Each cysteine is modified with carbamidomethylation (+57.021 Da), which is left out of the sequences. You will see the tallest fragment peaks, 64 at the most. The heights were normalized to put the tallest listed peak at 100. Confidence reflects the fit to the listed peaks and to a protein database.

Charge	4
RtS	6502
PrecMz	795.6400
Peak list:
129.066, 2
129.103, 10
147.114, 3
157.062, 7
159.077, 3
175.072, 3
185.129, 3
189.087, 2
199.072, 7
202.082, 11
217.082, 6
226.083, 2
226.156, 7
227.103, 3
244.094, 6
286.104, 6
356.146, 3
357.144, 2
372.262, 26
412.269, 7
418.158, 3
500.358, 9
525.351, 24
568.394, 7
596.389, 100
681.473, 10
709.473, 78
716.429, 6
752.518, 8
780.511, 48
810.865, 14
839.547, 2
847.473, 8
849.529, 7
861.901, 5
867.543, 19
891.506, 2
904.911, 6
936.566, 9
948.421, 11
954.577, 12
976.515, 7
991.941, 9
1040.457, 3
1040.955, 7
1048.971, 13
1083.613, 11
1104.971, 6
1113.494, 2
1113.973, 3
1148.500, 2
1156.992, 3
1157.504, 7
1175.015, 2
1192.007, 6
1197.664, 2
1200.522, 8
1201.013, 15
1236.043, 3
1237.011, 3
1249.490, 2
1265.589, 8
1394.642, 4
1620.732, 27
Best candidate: RLAALALASSENSSSTPEECEEMSEKPKK
Confidence in the match: 99%
Molecular formula: C130H219N37O51S2
Mass error: +5.9 ppm
From protein: Nucleolar protein 56 (NOP56, O00567)
Species: Homo sapiens
Order not shown by the fragments: R1-A4, S15-T16, P17-E18, C20-E21, S24-E25, P27-K28
Fragment ions: y1-H2O = 129.103; y1 = 147.114; internal SS-H2O = 157.062; internal AS = 159.077; internal SS = 175.072; internal LA = 185.129; internal ST = 189.087; internal SE-H2O = 199.072; internal NS = 202.082; internal SE = 217.082; internal EN-H2O = 226.083; internal KP = 226.156; internal PE = 227.103; internal EN = 244.094; internal PEE = 356.146; y3 = 372.262; b4 = 412.269; internal SSEN = 418.158; y4 = 500.358; b5 = 525.351; a6 = 568.394; b6 = 596.389; b7 = 709.473; y6 = 716.429; a8 = 752.518; b8 = 780.511; y13²⁺ = 810.865; a9 = 839.547; y7 = 847.473; b9-H2O = 849.529; b9 = 867.543; y15²⁺ = 904.911; b10-H2O = 936.566; y16²⁺ = 948.421; b10 = 954.577; y8 = 976.515; y17²⁺ = 991.941; y18-NH3²⁺ = 1040.457; y18-NH3²⁺ iso1 = 1040.955; y18²⁺ = 1048.971; b11 = 1083.613; y19-NH3²⁺ = 1104.971; y19²⁺ = 1113.494; y20-NH3²⁺ = 1148.500; y20²⁺ = 1156.992; y21-NH3²⁺ = 1192.007; b12 = 1197.664; y21²⁺ = 1200.522; y21²⁺ iso1 = 1201.013; y22²⁺ = 1236.043; y10 = 1265.589; y11 = 1394.642; y13 = 1620.732

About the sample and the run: Species: Homo sapiens. Sample details: strain: HEK293T; material: cells; method: Q Exactive, data-dependent MS/MS. Proteolysis was carried out with trypsin. Fragmentation used: HCD.